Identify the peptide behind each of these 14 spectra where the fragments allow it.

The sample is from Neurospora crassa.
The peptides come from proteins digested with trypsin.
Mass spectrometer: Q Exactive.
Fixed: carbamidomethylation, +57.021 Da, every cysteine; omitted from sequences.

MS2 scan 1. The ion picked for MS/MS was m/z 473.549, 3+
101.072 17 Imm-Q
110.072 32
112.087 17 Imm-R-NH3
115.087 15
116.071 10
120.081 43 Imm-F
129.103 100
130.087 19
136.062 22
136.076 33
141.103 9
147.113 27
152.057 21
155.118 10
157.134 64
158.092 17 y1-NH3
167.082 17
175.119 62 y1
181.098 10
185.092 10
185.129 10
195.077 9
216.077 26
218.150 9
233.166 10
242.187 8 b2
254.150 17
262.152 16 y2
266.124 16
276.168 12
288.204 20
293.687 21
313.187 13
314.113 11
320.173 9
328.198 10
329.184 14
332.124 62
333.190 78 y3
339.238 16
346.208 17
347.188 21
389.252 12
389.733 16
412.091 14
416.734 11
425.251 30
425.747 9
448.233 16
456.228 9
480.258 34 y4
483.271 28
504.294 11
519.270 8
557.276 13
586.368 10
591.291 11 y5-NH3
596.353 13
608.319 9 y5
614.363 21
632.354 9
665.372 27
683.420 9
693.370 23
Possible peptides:
#1 LKTDDGT[+79.9663]QFASR | leaning
#2 LKT[+79.9663]DDGTQFASR | doubtful

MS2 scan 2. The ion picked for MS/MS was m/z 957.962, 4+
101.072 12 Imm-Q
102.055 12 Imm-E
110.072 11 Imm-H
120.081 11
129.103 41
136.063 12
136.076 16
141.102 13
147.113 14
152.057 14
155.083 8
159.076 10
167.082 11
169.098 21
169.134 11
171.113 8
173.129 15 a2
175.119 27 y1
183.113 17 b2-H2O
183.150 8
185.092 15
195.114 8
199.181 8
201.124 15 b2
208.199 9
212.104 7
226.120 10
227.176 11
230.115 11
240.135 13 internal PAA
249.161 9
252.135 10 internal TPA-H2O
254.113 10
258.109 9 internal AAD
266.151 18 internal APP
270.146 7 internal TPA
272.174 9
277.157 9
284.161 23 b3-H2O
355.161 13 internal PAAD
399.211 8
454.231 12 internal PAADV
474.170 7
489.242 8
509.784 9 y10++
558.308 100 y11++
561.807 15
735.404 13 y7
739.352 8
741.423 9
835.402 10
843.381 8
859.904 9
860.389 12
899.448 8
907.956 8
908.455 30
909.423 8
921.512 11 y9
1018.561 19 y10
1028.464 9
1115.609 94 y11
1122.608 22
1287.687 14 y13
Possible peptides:
#1 VTTPAADVPSHT[+79.9663]PDQEEQAVSTTVTAPPSVASTTSIR | doubtful
#2 VTT[+79.9663]PAADVPSHTPDQEEQAVSTTVTAPPSVASTTSIR | doubtful
#3 VTTPAADVPS[+79.9663]HTPDQEEQAVSTTVTAPPSVASTTSIR | doubtful
#4 VTTPAADVPSHTPDQEEQAVS[+79.9663]TTVTAPPSVASTTSIR | doubtful

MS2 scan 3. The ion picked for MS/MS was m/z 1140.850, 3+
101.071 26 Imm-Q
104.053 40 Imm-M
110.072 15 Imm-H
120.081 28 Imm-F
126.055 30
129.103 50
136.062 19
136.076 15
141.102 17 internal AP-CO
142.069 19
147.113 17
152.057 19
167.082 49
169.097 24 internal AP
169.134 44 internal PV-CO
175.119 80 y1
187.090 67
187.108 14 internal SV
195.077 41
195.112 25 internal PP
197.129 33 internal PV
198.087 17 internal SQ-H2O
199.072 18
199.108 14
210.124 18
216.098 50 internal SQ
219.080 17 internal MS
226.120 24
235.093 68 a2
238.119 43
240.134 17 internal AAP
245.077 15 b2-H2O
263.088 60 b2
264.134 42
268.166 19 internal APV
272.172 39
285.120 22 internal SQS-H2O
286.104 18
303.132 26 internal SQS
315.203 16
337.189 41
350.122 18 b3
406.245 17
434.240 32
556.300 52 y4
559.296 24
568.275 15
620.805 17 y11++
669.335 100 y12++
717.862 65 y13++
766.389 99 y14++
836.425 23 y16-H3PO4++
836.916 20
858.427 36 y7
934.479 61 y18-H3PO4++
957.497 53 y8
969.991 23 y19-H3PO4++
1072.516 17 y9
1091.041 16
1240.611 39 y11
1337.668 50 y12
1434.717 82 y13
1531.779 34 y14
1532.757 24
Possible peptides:
#1 MMSQSSEASTSSVAAPVAS[+79.9663]PPPPADVSTNPFHR | fairly confident

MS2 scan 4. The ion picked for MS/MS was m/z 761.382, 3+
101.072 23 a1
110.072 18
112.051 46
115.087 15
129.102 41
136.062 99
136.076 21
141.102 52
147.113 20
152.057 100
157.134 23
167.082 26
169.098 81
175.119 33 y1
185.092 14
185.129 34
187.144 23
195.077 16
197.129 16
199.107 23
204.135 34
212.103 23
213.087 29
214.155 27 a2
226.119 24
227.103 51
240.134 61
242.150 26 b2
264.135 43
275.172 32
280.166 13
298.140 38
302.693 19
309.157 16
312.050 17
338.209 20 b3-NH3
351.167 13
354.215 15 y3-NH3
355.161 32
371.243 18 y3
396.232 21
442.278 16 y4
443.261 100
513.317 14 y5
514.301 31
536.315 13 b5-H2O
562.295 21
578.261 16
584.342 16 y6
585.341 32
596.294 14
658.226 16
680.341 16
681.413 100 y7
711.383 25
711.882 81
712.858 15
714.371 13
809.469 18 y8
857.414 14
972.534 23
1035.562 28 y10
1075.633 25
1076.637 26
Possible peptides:
#1 QIIAQPPSSGST[+79.9663]PEQPAAAPVR | tentative
#2 QIIAQPPS[+79.9663]SGSTPEQPAAAPVR | doubtful
#3 QIIAQPPSSGS[+79.9663]TPEQPAAAPVR | doubtful
#4 QIIAQPPSS[+79.9663]GSTPEQPAAAPVR | doubtful

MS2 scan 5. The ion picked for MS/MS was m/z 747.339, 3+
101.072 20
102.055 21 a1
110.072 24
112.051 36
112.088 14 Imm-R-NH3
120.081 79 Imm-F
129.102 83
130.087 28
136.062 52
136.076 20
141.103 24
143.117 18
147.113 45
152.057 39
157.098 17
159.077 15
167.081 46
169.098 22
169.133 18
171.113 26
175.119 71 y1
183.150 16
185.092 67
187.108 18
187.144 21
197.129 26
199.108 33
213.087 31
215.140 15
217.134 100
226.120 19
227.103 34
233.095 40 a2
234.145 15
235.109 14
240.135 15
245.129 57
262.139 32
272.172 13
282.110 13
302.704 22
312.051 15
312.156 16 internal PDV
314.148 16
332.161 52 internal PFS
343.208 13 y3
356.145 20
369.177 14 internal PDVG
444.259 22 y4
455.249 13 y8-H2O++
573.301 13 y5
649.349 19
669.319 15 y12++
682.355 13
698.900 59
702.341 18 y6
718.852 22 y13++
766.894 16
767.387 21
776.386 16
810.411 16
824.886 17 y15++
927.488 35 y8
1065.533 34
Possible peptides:
#1 EMPFSPDVGVSS[+79.9663]PKEETPAR | tentative
#2 EMPFSPDVGVS[+79.9663]SPKEETPAR | doubtful

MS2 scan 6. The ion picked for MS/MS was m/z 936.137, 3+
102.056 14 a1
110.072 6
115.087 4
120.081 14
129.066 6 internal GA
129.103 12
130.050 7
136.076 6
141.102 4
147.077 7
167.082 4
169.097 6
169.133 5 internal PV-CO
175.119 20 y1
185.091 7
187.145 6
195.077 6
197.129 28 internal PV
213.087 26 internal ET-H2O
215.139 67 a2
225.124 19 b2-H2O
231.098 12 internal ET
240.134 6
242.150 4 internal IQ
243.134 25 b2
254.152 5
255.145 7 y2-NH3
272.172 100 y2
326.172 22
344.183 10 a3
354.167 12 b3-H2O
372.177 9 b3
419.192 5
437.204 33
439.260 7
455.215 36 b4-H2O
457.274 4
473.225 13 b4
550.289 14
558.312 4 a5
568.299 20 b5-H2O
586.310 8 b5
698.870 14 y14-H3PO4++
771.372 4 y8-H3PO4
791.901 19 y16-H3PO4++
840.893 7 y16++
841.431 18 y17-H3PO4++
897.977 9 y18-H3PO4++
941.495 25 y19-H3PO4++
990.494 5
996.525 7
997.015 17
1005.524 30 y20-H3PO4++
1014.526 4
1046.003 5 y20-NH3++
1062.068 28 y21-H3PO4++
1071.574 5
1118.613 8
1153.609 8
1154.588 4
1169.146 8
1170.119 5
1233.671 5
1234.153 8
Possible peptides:
#1 EIETLIQSLVGESRPVSVSTGANS[+79.9663]PR | tentative
#2 EIETLIQSLVGESRPVSVS[+79.9663]TGANSPR | doubtful
#3 EIETLIQSLVGESRPVSVST[+79.9663]GANSPR | doubtful
#4 EIETLIQSLVGESRPVS[+79.9663]VSTGANSPR | doubtful

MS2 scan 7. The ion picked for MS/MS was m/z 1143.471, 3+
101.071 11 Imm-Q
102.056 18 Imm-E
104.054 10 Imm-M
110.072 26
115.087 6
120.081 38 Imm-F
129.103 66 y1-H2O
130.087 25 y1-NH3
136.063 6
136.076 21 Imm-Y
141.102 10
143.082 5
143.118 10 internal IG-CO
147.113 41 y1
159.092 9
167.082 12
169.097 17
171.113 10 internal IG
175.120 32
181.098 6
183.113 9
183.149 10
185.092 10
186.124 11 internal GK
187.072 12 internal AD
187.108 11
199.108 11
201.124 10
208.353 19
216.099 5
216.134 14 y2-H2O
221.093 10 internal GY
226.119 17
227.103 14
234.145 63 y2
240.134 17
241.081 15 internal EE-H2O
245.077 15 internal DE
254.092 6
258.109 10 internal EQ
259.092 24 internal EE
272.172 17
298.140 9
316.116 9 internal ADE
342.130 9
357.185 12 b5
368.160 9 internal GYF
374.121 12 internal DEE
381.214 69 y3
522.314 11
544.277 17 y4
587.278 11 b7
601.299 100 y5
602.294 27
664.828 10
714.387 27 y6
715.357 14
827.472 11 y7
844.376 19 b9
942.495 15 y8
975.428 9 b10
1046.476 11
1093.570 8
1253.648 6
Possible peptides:
#1 GGGGKTEQEMADEEEVDDAES[+79.9663]NQDLIGYFSK | fairly confident

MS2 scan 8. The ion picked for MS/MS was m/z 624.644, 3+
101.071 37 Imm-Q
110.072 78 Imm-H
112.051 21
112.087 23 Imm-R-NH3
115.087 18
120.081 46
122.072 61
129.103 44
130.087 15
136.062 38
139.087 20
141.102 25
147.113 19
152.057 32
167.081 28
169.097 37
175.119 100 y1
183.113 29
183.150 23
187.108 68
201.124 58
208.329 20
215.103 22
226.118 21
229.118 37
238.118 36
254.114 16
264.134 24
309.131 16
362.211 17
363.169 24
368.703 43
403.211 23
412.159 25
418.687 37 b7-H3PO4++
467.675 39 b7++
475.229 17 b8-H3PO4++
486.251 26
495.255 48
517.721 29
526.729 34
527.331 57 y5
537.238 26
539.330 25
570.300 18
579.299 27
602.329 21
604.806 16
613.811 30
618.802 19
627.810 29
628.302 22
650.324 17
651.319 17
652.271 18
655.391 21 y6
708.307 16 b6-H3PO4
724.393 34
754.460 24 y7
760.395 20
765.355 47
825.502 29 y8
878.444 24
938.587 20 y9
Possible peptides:
#1 RS[+79.9663]SEEHQLAVQPIAAR | tentative
#2 RSS[+79.9663]EEHQLAVQPIAAR | tentative

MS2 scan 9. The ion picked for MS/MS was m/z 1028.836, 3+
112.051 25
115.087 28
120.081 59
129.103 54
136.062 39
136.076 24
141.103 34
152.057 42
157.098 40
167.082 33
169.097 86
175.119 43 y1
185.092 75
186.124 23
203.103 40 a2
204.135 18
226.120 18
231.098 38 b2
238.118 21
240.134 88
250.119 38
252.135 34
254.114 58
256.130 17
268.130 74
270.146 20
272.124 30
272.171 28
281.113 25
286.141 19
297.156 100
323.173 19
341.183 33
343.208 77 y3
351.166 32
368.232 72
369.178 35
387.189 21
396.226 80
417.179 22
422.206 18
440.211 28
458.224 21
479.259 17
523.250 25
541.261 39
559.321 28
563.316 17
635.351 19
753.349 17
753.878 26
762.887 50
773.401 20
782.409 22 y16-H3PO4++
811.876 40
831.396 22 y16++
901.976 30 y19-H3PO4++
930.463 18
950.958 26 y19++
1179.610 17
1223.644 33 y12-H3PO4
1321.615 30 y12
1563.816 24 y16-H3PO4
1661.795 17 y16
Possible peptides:
#1 TEPSTTATPAAGVPAAPATAPAVKDEATS[+79.9663]PAR | tentative
#2 TEPSTTATPAAGVPAAPATAPAVKDEAT[+79.9663]SPAR | doubtful

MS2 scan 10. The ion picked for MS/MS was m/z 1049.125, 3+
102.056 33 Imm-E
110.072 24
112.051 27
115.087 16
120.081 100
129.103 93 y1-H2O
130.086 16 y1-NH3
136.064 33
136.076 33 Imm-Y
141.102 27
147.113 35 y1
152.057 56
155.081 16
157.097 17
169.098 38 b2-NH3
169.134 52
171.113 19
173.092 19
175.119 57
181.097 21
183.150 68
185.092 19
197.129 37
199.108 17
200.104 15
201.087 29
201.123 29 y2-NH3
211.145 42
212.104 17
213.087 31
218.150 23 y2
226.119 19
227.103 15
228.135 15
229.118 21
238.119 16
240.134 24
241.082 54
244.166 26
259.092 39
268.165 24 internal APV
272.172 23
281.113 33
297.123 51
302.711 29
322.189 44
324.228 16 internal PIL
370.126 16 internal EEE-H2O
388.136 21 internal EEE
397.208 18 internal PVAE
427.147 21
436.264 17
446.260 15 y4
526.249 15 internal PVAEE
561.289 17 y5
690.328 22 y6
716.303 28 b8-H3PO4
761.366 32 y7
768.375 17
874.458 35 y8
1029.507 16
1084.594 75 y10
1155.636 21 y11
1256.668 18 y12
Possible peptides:
#1 GKSMDGS[+79.9663]APVAEEEEEYTAPILAEDEVAK | leaning
#2 GKS[+79.9663]MDGSAPVAEEEEEYTAPILAEDEVAK | doubtful

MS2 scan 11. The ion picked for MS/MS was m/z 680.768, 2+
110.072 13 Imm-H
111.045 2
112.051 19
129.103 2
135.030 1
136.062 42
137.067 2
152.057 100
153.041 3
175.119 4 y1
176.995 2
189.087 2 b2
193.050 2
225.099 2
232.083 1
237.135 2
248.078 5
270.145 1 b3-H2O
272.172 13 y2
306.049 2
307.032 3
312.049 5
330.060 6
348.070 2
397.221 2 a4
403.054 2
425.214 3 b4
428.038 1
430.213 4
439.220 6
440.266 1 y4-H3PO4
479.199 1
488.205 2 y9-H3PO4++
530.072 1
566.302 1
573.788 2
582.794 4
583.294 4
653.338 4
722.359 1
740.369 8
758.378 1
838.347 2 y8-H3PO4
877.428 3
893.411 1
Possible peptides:
#1 TSVHS[+79.9663]SGSVS[+79.9663]PR | leaning
#2 TSVHSS[+79.9663]GSVS[+79.9663]PR | doubtful
#3 TSVHSSGS[+79.9663]VS[+79.9663]PR | doubtful

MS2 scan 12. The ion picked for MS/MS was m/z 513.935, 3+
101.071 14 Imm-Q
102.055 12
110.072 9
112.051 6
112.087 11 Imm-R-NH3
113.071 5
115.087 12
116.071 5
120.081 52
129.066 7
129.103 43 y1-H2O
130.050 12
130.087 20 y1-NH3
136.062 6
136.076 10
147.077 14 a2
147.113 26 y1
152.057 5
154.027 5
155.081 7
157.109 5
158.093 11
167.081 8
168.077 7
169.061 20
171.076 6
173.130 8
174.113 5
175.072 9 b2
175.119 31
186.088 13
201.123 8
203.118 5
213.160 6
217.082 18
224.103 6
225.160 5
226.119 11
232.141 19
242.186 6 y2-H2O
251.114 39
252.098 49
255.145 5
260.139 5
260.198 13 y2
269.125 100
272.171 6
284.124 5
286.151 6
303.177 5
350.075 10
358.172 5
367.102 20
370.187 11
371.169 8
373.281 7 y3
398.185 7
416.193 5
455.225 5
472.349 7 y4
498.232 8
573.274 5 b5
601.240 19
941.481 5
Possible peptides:
#1 SSQRNSQT[+79.9663]VVLLK | tentative
#2 SSQRNS[+79.9663]QTVVLLK | doubtful

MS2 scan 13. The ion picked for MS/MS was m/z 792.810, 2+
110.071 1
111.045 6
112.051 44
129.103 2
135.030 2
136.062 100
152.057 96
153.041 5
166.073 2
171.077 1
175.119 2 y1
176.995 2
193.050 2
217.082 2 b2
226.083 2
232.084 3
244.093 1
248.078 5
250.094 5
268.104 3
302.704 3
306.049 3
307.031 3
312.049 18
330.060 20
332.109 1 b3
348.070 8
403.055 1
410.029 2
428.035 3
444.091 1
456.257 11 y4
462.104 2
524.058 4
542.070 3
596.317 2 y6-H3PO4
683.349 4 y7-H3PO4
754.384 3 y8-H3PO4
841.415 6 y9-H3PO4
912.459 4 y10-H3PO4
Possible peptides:
#1 TDDNEASASAS[+79.9663]PPSR | leaning
#2 TDDNEASAS[+79.9663]ASPPSR | doubtful

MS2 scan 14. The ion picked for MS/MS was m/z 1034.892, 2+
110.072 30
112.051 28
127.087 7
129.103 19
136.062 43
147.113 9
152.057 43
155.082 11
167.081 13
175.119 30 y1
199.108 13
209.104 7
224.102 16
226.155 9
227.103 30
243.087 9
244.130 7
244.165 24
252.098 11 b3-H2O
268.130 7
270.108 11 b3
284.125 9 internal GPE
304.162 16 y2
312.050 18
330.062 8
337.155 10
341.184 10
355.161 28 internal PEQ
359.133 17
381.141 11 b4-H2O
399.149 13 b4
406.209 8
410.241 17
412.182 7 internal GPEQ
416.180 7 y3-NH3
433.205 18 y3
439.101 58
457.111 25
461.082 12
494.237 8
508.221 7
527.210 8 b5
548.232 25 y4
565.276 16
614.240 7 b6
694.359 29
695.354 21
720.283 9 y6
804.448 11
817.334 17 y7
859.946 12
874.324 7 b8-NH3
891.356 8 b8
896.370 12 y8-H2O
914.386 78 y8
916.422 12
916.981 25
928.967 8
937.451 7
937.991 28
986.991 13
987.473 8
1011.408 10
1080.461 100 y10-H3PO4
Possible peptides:
#1 DGPEQSNYPS[+79.9663]PPGDDEER | confident